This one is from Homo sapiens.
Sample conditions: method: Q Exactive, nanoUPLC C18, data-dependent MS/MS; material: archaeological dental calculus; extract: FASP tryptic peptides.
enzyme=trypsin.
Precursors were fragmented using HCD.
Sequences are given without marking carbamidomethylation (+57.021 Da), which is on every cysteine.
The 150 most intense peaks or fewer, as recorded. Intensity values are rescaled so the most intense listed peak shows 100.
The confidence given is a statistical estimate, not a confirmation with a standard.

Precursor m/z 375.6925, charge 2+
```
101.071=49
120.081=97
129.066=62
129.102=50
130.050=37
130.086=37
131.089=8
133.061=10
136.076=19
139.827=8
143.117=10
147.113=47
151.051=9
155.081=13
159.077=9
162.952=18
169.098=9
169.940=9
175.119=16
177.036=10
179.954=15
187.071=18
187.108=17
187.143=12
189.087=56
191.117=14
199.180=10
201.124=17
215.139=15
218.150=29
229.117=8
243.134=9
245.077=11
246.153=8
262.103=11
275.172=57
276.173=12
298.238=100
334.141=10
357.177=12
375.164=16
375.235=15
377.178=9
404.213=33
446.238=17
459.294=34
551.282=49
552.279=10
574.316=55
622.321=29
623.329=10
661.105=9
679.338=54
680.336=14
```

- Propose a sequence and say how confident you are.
  AGAFQ(deam)GAK
How sure: almost certain, 99%

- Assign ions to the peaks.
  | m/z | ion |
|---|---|
| 147.11 | y1+ |
| 218.15 | y2+ |
| 275.17 | y3+ |
| 404.21 | y4+ |
| 551.28 | y5+ |
| 622.32 | y6+ |
| 679.34 | y7+ |
| 129.07 | b2+ |
| 129.10 | y1-H2O+ |
| 130.09 | y1-NH3+ |
| 201.12 | y2-NH3+ |
| 101.07 | a2+ |
| 159.08 | internal-Q(deam)G-CO |
| 187.07 | internal-Q(deam)G |
| 334.14 | internal-FQ(deam)G |
| 120.08 | imm. F |
| 131.09 | y1-NH3+ M+1 |
| 276.17 | y3+ M+1 |
| 623.33 | y6+ M+1 |
| 680.34 | y7+ M+1 |